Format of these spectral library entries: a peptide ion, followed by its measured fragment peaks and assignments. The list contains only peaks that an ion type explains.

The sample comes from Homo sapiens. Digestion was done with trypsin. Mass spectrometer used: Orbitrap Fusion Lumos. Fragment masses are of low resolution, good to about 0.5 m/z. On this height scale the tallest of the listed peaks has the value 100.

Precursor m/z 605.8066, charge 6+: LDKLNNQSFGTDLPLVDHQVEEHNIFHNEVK
120.19	28	imm F
129.10	100	y1-H2O
147.11	67	y1
201.05	57	a2
228.11	26	y2-H2O
229.10	30	b2
246.05	38	y2
357.14	34	b3
452.26	33	b4-H2O
470.18	36	b4
489.19	39	y4
584.29	42	b5
626.16	38	y5
773.25	47	y6
938.11	25	y15++
1000.48	39	y8
Confidence in the match: confident

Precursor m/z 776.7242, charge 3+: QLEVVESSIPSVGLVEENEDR
156.98	54	y1-H2O
175.07	80	y1
242.05	37	b2
371.14	31	b3
400.97	20	y3-H2O
419.07	25	y3
469.98	39	b4
569.05	40	b5
624.09	23	y11++
662.09	30	y5
698.34	26	b6
791.20	63	y6
792.09	28	y6 M+1
890.23	67	y7
891.18	31	y7 M+1
1003.17	27	y8
1060.27	100	y9
1061.26	37	y9 M+1
1343.43	43	y12
1344.47	26	y12 M+1
Confidence in the match: confident

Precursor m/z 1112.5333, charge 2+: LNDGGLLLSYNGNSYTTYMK
128.95	40	y1-H2O
136.08	85	imm Y
147.07	51	y1
228.02	46	b2
261.12	26	y2-NH3
278.16	63	y2
343.15	100	b3
429.13	27	a5
439.13	38	b5-H2O
439.99	47	b5-NH3
440.98	55	y3
542.09	49	y4
570.03	34	b6
643.10	47	y5
1064.51	34	y9
1143.48	35	b11-NH3
Confidence in the match: confident